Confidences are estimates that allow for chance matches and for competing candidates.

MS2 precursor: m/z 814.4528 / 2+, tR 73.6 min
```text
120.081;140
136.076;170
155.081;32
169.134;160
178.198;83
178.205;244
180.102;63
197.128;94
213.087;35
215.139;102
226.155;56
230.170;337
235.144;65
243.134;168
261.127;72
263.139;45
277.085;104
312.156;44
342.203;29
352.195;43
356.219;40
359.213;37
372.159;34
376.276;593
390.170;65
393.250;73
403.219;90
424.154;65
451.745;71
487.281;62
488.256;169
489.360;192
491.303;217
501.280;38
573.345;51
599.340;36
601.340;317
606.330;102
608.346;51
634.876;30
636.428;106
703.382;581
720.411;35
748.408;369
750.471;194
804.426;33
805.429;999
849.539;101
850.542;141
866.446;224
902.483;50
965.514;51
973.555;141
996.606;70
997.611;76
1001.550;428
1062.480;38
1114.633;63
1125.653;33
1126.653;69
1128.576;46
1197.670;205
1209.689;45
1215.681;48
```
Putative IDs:
#1 LEIM(+15.99)EFVNFLK(+229.16) | near certain, 99%
Mods: oxidation on M4 and a TMT 6/10/11-plex tag on K11
Molecular formula: C74[13C]4H123N14[15N]O20S
Theoretical neutral mass: 1626.8894 Da
Precursor mass error: +1.0 ppm
Explained intensity: 27%
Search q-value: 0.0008
Observed mass: 1626.891 Da
Stretches of unproven order: L1-E2
Fragment matches: 376.276 -> y1; 230.170 -> tag ion; 750.471 -> y4; 489.360 -> y2; 243.134 -> b2; 120.081 -> imm. F; 636.428 -> y3; 215.139 -> a2; 849.539 -> y5; 997.611 -> y6 isotope; 996.606 -> y6; 424.154 -> int(M(+15.99)EF); 390.170 -> int(EIM(+15.99)); 356.219 -> b3; 372.159 -> int(EIM(+15.99)-H2O); 1125.653 -> y7

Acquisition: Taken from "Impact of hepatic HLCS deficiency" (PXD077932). The sample was sourced from Mus musculus. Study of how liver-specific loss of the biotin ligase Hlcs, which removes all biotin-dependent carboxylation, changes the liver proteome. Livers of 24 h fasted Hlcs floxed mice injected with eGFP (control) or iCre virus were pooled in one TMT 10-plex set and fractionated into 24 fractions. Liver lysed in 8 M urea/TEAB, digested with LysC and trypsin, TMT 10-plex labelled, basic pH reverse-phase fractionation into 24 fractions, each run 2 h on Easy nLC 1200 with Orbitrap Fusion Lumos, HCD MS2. The sample: run type: fraction series; material: liver; genotype: Hlcs floxed; time: 24 h fasted; tmt mix: eGFP-injected control and iCre-injected Hlcs liver knockout; fraction: 7. Proteins were cut into peptides with trypsin. Tandem mass spectra were obtained on Orbitrap Fusion Lumos by means of HCD fragmentation.